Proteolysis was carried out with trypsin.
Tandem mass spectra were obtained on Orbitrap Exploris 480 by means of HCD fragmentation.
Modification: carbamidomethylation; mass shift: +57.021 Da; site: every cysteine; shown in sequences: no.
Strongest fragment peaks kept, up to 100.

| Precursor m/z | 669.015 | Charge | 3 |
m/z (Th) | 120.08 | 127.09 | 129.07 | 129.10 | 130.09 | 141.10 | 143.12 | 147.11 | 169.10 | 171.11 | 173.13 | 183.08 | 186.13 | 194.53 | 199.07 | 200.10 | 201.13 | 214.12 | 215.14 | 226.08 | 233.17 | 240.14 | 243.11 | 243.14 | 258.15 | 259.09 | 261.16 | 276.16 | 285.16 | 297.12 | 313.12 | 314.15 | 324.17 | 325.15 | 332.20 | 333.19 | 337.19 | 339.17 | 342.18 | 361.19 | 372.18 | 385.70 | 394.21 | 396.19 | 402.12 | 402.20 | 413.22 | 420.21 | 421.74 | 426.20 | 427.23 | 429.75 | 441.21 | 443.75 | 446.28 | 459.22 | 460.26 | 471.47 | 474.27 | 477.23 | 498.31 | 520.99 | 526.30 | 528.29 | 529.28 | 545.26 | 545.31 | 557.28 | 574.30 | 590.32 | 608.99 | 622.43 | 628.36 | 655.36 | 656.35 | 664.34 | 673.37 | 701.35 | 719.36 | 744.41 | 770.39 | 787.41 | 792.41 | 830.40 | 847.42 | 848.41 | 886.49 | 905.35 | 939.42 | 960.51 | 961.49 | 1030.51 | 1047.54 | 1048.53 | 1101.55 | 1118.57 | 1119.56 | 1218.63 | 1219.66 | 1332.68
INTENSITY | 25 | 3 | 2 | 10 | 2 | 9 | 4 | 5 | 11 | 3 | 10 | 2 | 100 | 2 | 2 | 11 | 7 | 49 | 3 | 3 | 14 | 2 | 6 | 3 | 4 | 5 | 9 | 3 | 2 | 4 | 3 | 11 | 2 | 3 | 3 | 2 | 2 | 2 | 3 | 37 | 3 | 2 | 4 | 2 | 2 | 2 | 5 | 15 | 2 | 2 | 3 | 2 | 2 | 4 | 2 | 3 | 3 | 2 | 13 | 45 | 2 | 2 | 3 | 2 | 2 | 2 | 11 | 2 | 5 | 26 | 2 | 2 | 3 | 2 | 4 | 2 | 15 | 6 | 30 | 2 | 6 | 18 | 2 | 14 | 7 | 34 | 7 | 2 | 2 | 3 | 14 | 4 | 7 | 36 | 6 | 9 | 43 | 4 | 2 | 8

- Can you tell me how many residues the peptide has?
  19 residues long.

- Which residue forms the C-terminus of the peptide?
  It is lysine (K).

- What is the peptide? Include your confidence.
  NVFIAQNVASLQ[+0.9840]ELGGSEK - 0.99

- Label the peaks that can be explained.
  147.11 [y(1)] | 276.16 [y(2)] | 420.21 [y(4)] | 477.23 [y(5)] | 590.32 [y(6)] | 719.36 [y(7)] | 848.41 [y(8)] | 961.49 [y(9)] | 1048.53 [y(10)] | 1119.56 [y(11)] | 1218.63 [y(12)] | 1332.68 [y(13)] | 214.12 [b(2)] | 361.19 [b(3)] | 474.27 [b(4)] | 545.31 [b(5)] | 673.37 [b(6)] | 787.41 [b(7)] | 886.49 [b(8)] | 129.10 [y(1)-H2O] | 130.09 [y(1)-NH3] | 258.15 [y(2)-H2O] | 402.20 [y(4)-H2O] | 459.22 [y(5)-H2O] | 701.35 [y(7)-H2O] | 830.40 [y(8)-H2O] | 1030.51 [y(10)-H2O] | 1101.55 [y(11)-H2O] | 528.29 [b(5)-NH3] | 655.36 [b(6)-H2O] | 656.35 [b(6)-NH3] | 770.39 [b(7)-NH3] | 186.13 [a(2)] | 333.19 [a(3)] | 446.28 [a(4)] | 143.12 [internal-VA-CO] | 171.11 [internal-VA] | 173.13 [internal-SL-CO] | 200.10 [internal-AQ] | 201.13 [internal-SL] | 215.14 [internal-LQ[+0.9840]-CO] | 233.17 [internal-FI-CO] | 243.11 [internal-QN] | 243.14 [internal-LQ[+0.9840]] | 259.09 [internal-Q[+0.9840]E] | 261.16 [internal-FI] | 285.16 [internal-NVA] | 314.15 [internal-AQN] | 332.20 [internal-FIA] | 342.18 [internal-QNV] | 372.18 [internal-LQ[+0.9840]E] | 413.22 [internal-AQNV] | 427.23 [internal-IAQN] | 460.26 [internal-FIAQ] | 120.08 [immonium F]

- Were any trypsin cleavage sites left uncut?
  Missed sites: 0.

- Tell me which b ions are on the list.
  b2, b3, b4, b5, b6, b7 and b8.

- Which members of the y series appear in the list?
  y1, y2, y4, y5, y6, y7, y8, y9, y10, y11, y12 and y13.

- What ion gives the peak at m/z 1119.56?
  The identity of the m/z 1119.56 peak is y(11): the last 11 residues (ASLQELGGSEK), charge 1+.